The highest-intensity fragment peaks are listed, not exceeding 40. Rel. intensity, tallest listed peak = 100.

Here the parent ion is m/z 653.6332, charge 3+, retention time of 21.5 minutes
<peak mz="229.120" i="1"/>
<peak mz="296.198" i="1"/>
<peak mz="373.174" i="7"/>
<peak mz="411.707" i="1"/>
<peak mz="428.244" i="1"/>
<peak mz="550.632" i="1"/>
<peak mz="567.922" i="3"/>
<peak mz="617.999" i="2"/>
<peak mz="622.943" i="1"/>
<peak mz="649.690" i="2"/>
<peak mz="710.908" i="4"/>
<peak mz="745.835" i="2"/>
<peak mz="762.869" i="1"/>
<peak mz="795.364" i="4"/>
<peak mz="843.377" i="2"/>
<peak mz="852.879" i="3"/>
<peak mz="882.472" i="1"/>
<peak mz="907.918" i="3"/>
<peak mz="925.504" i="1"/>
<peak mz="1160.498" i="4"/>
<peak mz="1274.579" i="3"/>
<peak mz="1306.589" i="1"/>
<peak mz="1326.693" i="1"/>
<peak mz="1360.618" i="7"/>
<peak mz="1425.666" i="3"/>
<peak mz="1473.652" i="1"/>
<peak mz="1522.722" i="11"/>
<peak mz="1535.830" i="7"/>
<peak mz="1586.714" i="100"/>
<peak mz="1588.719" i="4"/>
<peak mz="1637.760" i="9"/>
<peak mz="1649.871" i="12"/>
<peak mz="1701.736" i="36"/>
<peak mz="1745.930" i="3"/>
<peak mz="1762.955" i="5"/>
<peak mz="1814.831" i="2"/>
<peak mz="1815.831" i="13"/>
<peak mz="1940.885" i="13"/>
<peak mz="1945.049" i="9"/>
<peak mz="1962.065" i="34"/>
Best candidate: GSLDPESIFEM(+15.99)M(+15.99)ETGKR (confidence 90%)
Chemical formula: C81H131N21O31S2; Error: +0.8 ppm; Share of listed intensity explained: 54%; Cleavages seen: 5 of 16; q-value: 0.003; Organism: Homo sapiens; Measured neutral mass: 1957.878 Da
Marked peaks: 1586.714 is y_13; 1701.736 is y_14; 1522.722 is y_13-CH4SO; 373.174 is b_4; 1360.618 is y_11; 1160.498 is y_9; 1425.666 is y_12-CH4SO; 567.922 is y_14 3+; 907.918 is y_15 2+; 1814.831 is y_15

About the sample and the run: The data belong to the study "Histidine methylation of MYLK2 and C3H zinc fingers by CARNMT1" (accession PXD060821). Species in the dataset: Caenorhabditis elegans and Homo sapiens. Sample conditions: strain: Flp-In T-REx 293 (HEK293-derived). The proteins were cleaved with trypsin. For these measurements the instrument was timsTOF Pro.